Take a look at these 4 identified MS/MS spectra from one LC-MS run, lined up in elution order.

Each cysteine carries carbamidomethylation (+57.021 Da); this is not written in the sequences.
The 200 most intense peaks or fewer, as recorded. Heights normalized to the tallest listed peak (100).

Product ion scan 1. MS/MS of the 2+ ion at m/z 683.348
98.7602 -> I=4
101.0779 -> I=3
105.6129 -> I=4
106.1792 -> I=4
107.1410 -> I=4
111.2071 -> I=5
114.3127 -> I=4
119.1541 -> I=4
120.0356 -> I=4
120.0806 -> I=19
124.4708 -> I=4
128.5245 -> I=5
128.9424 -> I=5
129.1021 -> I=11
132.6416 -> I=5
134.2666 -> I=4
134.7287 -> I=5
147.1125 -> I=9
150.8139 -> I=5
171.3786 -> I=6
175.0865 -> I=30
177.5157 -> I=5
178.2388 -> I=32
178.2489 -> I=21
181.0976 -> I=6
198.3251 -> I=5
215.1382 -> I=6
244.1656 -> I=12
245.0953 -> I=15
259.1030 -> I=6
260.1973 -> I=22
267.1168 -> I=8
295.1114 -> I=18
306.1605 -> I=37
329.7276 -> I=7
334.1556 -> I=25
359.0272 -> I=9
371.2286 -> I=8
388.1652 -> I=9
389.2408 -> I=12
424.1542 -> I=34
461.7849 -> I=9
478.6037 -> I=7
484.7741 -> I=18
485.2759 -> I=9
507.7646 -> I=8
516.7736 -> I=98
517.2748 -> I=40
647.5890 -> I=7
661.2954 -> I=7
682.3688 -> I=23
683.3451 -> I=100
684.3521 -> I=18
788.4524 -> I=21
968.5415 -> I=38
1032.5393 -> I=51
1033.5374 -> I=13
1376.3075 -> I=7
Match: FWPM[Oxidation]STIDKPK
Certainty: fairly confident, 90%
Theoretical neutral mass: 1364.6799 Da
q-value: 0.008
Assigned peaks: 120.0806 [immonium F] | 129.1021 [y1-H2O] | 147.1125 [y1] | 244.1656 [y2] | 306.1605 [a2] | 334.1556 [b2] | 484.7741 [y9-CH4SO(2+)] | 485.2759 [y9-CH4SO(2+) iso1] | 507.7646 [y9-H2O(2+)] | 516.7736 [y9(2+)] | 517.2748 [y9(2+) iso1] | 683.3451 [p(2+)] | 788.4524 [y7] | 968.5415 [y9-CH4SO] | 1032.5393 [y9] | 1033.5374 [y9 iso1]

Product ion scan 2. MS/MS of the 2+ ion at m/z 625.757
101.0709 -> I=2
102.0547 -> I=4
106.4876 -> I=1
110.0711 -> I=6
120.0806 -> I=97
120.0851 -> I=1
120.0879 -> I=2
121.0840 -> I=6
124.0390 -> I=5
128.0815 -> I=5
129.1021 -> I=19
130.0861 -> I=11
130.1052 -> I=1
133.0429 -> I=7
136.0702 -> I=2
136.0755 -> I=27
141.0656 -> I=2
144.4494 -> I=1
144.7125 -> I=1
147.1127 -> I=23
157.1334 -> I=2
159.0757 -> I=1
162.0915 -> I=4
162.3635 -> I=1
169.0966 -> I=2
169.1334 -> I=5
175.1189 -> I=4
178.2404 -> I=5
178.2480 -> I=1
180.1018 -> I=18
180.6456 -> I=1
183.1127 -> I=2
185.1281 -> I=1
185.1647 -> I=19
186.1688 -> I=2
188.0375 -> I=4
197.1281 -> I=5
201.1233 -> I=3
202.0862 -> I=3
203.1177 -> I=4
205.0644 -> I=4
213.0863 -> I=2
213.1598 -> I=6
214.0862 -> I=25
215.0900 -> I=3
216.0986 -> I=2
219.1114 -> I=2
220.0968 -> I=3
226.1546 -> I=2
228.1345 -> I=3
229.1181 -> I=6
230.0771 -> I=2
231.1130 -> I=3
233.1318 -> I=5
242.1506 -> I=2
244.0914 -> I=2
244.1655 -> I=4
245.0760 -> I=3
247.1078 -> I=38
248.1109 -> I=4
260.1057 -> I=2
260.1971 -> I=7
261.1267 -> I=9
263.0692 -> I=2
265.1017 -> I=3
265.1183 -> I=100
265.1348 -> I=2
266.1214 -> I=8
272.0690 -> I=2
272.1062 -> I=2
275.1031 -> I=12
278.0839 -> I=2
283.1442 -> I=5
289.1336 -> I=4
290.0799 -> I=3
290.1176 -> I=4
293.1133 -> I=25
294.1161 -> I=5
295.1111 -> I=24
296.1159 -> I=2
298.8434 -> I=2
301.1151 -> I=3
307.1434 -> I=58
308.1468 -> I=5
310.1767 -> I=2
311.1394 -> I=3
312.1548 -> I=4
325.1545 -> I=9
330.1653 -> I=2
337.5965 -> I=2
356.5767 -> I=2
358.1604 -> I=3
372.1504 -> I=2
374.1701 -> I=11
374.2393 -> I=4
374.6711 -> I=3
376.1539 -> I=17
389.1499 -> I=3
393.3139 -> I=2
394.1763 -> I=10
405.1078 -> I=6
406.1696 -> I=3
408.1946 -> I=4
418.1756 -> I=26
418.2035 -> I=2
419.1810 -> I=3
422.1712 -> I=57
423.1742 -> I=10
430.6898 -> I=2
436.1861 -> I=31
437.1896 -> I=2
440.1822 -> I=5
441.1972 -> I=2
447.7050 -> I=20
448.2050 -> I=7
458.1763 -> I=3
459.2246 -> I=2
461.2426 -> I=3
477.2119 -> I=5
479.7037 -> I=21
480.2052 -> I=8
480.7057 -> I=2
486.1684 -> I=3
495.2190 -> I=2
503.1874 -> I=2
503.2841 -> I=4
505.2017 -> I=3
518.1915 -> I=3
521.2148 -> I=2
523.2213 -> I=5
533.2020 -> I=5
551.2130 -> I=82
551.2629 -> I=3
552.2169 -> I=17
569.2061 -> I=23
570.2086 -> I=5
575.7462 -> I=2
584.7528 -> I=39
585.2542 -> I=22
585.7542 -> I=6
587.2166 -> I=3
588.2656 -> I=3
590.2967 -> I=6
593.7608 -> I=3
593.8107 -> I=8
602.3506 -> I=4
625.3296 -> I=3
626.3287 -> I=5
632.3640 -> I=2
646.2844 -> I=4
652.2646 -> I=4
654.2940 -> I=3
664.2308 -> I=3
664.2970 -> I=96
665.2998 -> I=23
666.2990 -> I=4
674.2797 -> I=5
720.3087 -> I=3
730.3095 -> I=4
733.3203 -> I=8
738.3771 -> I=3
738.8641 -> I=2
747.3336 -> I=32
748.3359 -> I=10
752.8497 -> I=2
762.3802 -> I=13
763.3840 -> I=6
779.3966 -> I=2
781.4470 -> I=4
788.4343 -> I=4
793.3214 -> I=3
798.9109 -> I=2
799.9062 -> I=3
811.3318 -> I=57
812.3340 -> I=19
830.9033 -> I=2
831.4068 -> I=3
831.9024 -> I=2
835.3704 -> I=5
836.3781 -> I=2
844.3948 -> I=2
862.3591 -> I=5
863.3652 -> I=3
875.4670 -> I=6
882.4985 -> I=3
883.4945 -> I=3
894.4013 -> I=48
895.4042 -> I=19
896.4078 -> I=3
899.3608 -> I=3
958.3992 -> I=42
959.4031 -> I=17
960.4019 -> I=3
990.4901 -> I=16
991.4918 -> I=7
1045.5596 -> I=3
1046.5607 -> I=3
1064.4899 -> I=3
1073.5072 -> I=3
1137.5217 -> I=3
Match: EYFM[Oxidation]IDECK
Certainty: confident, 99%
Theoretical neutral mass: 1249.4995 Da
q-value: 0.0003
Assigned peaks: 102.0547 [a1] | 120.0806 [immonium F] | 121.0840 [immonium F iso1] | 129.1021 [y1-H2O] | 130.0861 [y1-NH3] | 130.1052 [y1-H2O iso1] | 133.0429 [immonium C(cam)] | 136.0755 [immonium Y] | 147.1127 [y1] | 201.1233 [internal-ID-CO] | 229.1181 [internal-ID] | 233.1318 [internal-M[Oxidation]I-CO] | 245.0760 [internal-DE] | 261.1267 [internal-M[Oxidation]I] | 265.1183 [a2] | 266.1214 [a2 iso1] | 272.0690 [internal-EC-H2O] | 275.1031 [b2-H2O] | 283.1442 [internal-YF-CO] | 289.1336 [y2-H2O] | 290.0799 [internal-EC] | 290.1176 [y2-NH3] | 293.1133 [b2] | 294.1161 [b2 iso1] | 295.1111 [internal-FM[Oxidation]] | 296.1159 [internal-FM[Oxidation] iso1] | 307.1434 [y2] | 308.1468 [y2 iso1] | 311.1394 [internal-YF] | 358.1604 [internal-IDE] | 374.1701 [y6-CH4SO(2+)] | 374.6711 [y6-CH4SO(2+) iso1] | 376.1539 [internal-M[Oxidation]ID] | 405.1078 [internal-DEC] | 406.1696 [y6(2+)] | 408.1946 [internal-FM[Oxidation]I] | 418.1756 [y3-H2O] | 419.1810 [y3-H2O iso1] | 422.1712 [b3-H2O] | 423.1742 [b3-H2O iso1] | 436.1861 [y3] | 437.1896 [y3 iso1] | 440.1822 [b3] | 447.7050 [y7-CH4SO(2+)] | 448.2050 [y7-CH4SO(2+) iso1] | 458.1763 [internal-YFM[Oxidation]] | 479.7037 [y7(2+)] | 480.2052 [y7(2+) iso1] | 480.7057 [y7(2+) iso2] | 518.1915 [internal-IDEC] | 523.2213 [b4-CH4SO] | 533.2020 [y4-H2O] | 551.2130 [y4] | 552.2169 [y4 iso1] | 569.2061 [b4-H2O] | 570.2086 [b4-H2O iso1] | 587.2166 [b4] | 593.7608 [p-CH4SO(2+)] | 646.2844 [y5-H2O] | 664.2970 [y5] | 665.2998 [y5 iso1] | 666.2990 [y5 iso2] | 747.3336 [y6-CH4SO] | 748.3359 [y6-CH4SO iso1] | 793.3214 [y6-H2O] | 811.3318 [y6] | 812.3340 [y6 iso1] | 894.4013 [y7-CH4SO] | 895.4042 [y7-CH4SO iso1] | 896.4078 [y7-CH4SO iso2] | 958.3992 [y7] | 959.4031 [y7 iso1] | 960.4019 [y7 iso2]

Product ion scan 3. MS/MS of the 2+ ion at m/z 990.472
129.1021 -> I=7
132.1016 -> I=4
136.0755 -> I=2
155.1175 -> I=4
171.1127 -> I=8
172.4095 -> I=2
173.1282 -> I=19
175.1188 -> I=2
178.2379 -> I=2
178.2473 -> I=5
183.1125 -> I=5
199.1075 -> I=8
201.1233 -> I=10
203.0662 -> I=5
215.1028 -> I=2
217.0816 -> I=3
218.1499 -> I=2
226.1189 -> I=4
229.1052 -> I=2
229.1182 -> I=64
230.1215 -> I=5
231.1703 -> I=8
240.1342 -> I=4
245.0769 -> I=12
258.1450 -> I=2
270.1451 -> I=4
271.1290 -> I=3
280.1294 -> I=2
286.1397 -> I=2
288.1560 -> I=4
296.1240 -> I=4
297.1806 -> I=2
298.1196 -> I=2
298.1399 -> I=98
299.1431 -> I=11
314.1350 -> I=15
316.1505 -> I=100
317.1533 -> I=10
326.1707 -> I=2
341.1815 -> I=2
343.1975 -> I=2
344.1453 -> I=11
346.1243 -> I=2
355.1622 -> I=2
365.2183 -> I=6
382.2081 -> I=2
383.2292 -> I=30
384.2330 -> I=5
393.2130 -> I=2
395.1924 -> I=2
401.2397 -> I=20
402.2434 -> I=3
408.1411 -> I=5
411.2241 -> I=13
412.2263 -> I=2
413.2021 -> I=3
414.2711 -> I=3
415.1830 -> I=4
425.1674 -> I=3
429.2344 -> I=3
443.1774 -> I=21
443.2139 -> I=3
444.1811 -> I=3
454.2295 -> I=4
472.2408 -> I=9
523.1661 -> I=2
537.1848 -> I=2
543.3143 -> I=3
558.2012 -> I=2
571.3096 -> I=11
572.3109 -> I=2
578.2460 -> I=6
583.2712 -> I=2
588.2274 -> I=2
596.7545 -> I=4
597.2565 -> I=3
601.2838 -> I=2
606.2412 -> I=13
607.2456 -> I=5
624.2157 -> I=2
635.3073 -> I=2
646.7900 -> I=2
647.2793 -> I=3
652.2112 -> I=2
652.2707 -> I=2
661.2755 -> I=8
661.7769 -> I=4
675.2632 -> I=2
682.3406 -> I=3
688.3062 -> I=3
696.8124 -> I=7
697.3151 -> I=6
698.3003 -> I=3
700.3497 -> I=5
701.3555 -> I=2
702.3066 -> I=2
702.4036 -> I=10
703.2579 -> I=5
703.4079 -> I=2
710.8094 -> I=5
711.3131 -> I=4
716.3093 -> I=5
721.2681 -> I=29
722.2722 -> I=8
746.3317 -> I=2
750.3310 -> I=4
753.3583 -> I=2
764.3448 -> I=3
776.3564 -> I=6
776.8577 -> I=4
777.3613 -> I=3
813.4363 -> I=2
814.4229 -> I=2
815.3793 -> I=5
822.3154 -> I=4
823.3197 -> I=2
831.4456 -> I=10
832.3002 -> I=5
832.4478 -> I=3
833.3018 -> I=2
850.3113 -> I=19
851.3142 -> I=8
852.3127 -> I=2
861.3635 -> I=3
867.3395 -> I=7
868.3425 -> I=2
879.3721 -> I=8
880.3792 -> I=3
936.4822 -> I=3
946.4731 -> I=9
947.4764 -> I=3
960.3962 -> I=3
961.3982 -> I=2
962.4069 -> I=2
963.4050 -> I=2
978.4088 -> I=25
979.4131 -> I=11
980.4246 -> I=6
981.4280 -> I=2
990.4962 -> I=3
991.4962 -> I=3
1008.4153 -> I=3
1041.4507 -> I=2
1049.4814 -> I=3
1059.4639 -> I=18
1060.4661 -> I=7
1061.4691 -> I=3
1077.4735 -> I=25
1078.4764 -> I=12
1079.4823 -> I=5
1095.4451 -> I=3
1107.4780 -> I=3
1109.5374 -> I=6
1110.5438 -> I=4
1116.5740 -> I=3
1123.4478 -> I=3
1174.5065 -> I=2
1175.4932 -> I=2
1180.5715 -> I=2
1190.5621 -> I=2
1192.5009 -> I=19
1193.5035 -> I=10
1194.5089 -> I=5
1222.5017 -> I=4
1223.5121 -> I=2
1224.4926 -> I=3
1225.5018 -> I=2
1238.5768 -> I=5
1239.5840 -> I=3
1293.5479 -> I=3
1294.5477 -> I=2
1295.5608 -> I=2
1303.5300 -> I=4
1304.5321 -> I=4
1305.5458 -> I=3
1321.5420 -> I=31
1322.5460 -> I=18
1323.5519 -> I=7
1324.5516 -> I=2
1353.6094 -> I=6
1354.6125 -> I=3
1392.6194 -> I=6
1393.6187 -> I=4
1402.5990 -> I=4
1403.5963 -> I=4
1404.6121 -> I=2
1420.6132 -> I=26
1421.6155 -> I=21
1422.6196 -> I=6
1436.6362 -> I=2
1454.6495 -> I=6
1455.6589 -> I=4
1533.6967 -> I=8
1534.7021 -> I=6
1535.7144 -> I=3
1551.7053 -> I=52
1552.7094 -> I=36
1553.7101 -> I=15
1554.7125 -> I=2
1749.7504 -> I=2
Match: LDSIPTDEYDEKVDEVL
Certainty: confident, 99%
Theoretical neutral mass: 1978.9259 Da
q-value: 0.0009
Assigned peaks: 132.1016 [y1] | 136.0755 [immonium Y] | 171.1127 [internal-PT-CO] | 199.1075 [internal-PT] | 201.1233 [a2] | 203.0662 [internal-DS] | 215.1028 [internal-VD] | 217.0816 [internal-TD] | 229.1182 [b2] | 230.1215 [b2 iso1] | 231.1703 [y2] | 240.1342 [internal-EK-H2O] | 245.0769 [internal-DE] | 258.1450 [internal-EK] | 288.1560 [a3] | 296.1240 [internal-PTD-H2O] | 298.1399 [b3-H2O] | 299.1431 [b3-H2O iso1] | 314.1350 [internal-PTD] | 316.1505 [b3] | 317.1533 [b3 iso1] | 343.1975 [internal-KVD] | 344.1453 [internal-VDE] | 346.1243 [internal-TDE] | 401.2397 [a4] | 402.2434 [a4 iso1] | 408.1411 [internal-DEY] | 411.2241 [b4-H2O] | 412.2263 [b4-H2O iso1] | 413.2021 [internal-DSIP] | 429.2344 [b4] | 443.1774 [internal-PTDE] | 443.2139 [internal-VDEV] | 444.1811 [internal-PTDE iso1] | 472.2408 [internal-DEKV] | 523.1661 [internal-DEYD] | 537.1848 [internal-EYDE] | 606.2412 [internal-PTDEY] | 607.2456 [internal-PTDEY iso1] | 702.4036 [y6] | 703.4079 [y6 iso1] | 721.2681 [internal-PTDEYD] | 722.2722 [internal-PTDEYD iso1] | 753.3583 [b13(2+)] | 776.3564 [y13(2+)] | 776.8577 [y13(2+) iso1] | 777.3613 [y13(2+) iso2] | 813.4363 [y7-H2O] | 814.4229 [y7-NH3] | 831.4456 [y7] | 832.4478 [y7 iso1] | 946.4731 [y8] | 947.4764 [y8 iso1] | 1109.5374 [y9] | 1110.5438 [y9 iso1] | 1238.5768 [y10] | 1239.5840 [y10 iso1] | 1353.6094 [y11] | 1354.6125 [y11 iso1] | 1436.6362 [y12-H2O] | 1454.6495 [y12] | 1455.6589 [y12 iso1] | 1533.6967 [y13-H2O] | 1534.7021 [y13-H2O iso1] | 1535.7144 [y13-H2O iso2] | 1551.7053 [y13] | 1552.7094 [y13 iso1] | 1553.7101 [y13 iso2] | 1554.7125 [y13 iso3]

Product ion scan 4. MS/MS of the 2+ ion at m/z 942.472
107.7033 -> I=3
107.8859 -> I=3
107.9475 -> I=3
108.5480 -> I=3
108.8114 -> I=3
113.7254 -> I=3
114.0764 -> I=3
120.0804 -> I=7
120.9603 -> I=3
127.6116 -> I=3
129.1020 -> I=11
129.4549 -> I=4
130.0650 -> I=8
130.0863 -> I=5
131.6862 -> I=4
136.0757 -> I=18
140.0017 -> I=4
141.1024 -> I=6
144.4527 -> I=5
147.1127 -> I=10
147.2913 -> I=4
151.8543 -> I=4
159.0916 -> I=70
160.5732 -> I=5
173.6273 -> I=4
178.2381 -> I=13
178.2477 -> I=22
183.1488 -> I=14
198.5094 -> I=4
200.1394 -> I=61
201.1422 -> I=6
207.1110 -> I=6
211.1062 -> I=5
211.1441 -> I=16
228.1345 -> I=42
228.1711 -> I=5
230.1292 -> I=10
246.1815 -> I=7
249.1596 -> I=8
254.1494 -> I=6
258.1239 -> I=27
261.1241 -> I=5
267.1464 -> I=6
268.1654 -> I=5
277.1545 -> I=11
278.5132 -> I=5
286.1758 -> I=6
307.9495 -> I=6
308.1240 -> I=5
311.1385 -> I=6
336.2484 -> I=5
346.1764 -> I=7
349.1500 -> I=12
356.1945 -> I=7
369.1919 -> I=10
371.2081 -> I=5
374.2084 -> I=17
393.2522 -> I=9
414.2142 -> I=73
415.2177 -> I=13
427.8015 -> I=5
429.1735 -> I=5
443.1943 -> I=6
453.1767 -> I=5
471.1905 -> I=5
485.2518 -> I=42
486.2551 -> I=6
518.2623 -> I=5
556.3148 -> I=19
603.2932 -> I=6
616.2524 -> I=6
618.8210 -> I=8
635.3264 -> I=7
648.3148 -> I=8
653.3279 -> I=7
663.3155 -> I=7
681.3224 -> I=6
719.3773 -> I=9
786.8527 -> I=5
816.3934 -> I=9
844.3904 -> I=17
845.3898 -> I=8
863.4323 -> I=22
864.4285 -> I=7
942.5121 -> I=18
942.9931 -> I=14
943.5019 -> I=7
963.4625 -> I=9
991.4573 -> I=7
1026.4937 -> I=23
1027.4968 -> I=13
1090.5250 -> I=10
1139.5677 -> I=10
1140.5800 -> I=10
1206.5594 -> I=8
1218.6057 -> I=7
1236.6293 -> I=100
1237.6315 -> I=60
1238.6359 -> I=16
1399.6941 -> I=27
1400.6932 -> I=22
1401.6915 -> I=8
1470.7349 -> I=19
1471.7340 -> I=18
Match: NLWAYPLYGSYYFVK
Certainty: confident, 99%
Theoretical neutral mass: 1882.9294 Da
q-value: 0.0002
Assigned peaks: 120.0804 [immonium F] | 129.1020 [y1-H2O] | 130.0863 [y1-NH3] | 136.0757 [immonium Y] | 147.1127 [y1] | 159.0916 [immonium W] | 183.1488 [internal-PL-CO] | 200.1394 [a2] | 201.1422 [a2 iso1] | 211.1062 [b2-NH3] | 211.1441 [internal-PL] | 228.1345 [b2] | 228.1711 [y2-H2O] | 230.1292 [internal-WA-CO] | 246.1815 [y2] | 249.1596 [internal-LY-CO] | 258.1239 [internal-WA] | 261.1241 [internal-YP] | 277.1545 [internal-LY] | 308.1240 [internal-YGS] | 311.1385 [internal-YF] | 371.2081 [internal-LWA] | 374.2084 [internal-YPL] | 393.2522 [y3] | 414.2142 [b3] | 415.2177 [b3 iso1] | 471.1905 [internal-YGSY] | 485.2518 [b4] | 486.2551 [b4 iso1] | 518.2623 [internal-PLYGS] | 556.3148 [y4] | 618.8210 [y10(2+)] | 648.3148 [b5] | 681.3224 [internal-PLYGSY] | 719.3773 [y5] | 863.4323 [y7] | 864.4285 [y7 iso1] | 1026.4937 [y8] | 1027.4968 [y8 iso1] | 1236.6293 [y10] | 1237.6315 [y10 iso1] | 1238.6359 [y10 iso2] | 1399.6941 [y11] | 1400.6932 [y11 iso1] | 1401.6915 [y11 iso2] | 1470.7349 [y12] | 1471.7340 [y12 iso1]

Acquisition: Sample from Prevotella intermedia ATCC 25611 = DSM 20706. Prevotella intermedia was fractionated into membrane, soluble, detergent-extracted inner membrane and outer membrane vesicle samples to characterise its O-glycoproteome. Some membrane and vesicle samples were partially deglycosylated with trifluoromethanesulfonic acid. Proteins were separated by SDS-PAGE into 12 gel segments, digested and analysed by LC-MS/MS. The digest was prepared with trypsin. Instrument: Orbitrap Fusion Lumos; fragmentation: HCD.